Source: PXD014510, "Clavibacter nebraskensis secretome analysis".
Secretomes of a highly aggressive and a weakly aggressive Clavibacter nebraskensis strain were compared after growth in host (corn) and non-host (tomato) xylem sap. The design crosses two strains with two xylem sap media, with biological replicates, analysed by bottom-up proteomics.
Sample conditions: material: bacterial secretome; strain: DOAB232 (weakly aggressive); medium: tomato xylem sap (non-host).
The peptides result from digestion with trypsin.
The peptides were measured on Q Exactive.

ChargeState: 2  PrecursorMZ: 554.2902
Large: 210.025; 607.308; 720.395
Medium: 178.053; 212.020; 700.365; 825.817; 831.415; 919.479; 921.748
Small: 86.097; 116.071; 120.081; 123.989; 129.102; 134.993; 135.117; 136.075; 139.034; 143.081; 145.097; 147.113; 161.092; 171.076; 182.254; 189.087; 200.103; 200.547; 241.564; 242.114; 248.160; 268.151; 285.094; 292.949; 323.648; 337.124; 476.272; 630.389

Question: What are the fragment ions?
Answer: 147.113 [y1], 248.160 [y2], 476.272 [y4], 607.308 [y5], 720.395 [y6], 919.479 [y8], 189.087 [b2], 129.102 [y1-H2O], 831.415 [y7-NH3], 171.076 [b2-H2O], 242.114 [b3-H2O], 161.092 [a2], 200.103 [int(AQ)], 86.097 [imm(L/I)]

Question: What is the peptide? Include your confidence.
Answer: STAQLMDLTK
Assignment confidence: 0.99

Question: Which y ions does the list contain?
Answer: y1, y2, y4, y5, y6 and y8.

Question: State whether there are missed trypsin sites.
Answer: None present.

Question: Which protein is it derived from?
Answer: Sugar ABC transporter, substrate-binding protein (CMN_00826, A0AAI9EJN3), residues 186 to 195.

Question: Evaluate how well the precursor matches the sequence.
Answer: Error +1.5 ppm vs. calculated m/z 554.2894.